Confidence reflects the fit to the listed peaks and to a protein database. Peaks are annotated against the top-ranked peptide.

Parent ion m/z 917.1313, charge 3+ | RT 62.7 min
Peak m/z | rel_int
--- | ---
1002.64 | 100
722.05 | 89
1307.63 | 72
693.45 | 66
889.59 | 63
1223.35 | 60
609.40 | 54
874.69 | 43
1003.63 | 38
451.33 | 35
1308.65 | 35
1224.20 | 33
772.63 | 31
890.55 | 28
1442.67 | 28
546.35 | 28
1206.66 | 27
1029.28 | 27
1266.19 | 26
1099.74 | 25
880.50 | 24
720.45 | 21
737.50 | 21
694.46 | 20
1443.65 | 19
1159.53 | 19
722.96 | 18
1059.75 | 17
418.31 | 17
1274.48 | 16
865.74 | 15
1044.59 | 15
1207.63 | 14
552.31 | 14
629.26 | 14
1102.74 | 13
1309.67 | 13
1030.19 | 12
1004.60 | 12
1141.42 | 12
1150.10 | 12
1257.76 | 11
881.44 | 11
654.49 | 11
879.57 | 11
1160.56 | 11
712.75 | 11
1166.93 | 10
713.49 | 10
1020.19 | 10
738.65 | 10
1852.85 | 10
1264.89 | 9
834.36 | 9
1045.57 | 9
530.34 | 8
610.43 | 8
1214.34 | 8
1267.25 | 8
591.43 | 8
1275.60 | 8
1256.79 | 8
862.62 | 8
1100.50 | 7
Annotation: b_6 at 1002.64 | y_10^2+ at 722.05 | b_9 at 1307.63 | b_3 at 693.45 | b_5 at 889.59 | y_3 at 609.40 | y_13^2+ at 874.69 | b_6 13C at 1003.63 | y_1 at 451.33 | b_9 13C at 1308.65 | y_11^2+ at 772.63 | b_5 13C at 890.55 | y_10 at 1442.67 | b_2 at 546.35 | b_8 at 1206.66 | y_16^2+ at 1029.28 | b_17^2+ at 1099.74 | y_5-NH3 at 880.50 | y_4-NH3 at 720.45 | y_4 at 737.50 | b_3 13C at 694.46 | y_10 13C at 1443.65 | y_7 at 1159.53 | b_7 at 1059.75 | b_1 at 418.31 | y_8 at 1274.48 | y_6 at 1044.59 | b_8 13C at 1207.63 | y_2 at 552.31 | y_17^2+ at 1102.74 | b_18^2+ at 1150.10 | y_5-NH3 13C at 881.44 | b_9^2+ at 654.49 | y_5-H2O at 879.57 | y_7 13C at 1160.56 | y_18^2+ at 1166.93 | y_16-H2O^2+ at 1020.19 | b_14 at 1852.85 | y_6 13C at 1045.57 | b_7^2+ at 530.34 | y_3 13C at 610.43 | y_3-H2O at 591.43 | y_8 13C at 1275.60 | y_8-H2O at 1256.79
Ranked matches:
1) [iTRAQ8plex]-LQM[Oxidation]PVLGM[Oxidation]TPADDFC[Carbamidomethyl]QGTK[iTRAQ8plex] 99%
Modified residues: an iTRAQ 8-plex tag on the N-terminus, oxidation on M3, oxidation on M8, carbamidomethylation on C15 and an iTRAQ 8-plex tag on K19 | Monoisotopic mass: 2748.3746 Da | Explained intensity: 79% | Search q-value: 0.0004 | Measured neutral mass: 2748.372 Da | Stretches of unproven order: P4-V5, P10-A11

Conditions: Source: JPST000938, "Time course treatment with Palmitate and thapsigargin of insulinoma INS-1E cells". The biological source of the sample is Rattus rattus. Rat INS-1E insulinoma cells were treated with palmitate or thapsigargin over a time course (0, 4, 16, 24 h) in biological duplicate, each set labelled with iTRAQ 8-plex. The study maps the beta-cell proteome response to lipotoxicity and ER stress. Sample conditions: material: INS-1E insulinoma cells; strain: INS-1E. Enzyme used for proteolysis: trypsin. Spectra were acquired by CID fragmentation; the instrument was LTQ Orbitrap Velos. MS2 resolution: low (0.5 m/z tolerance).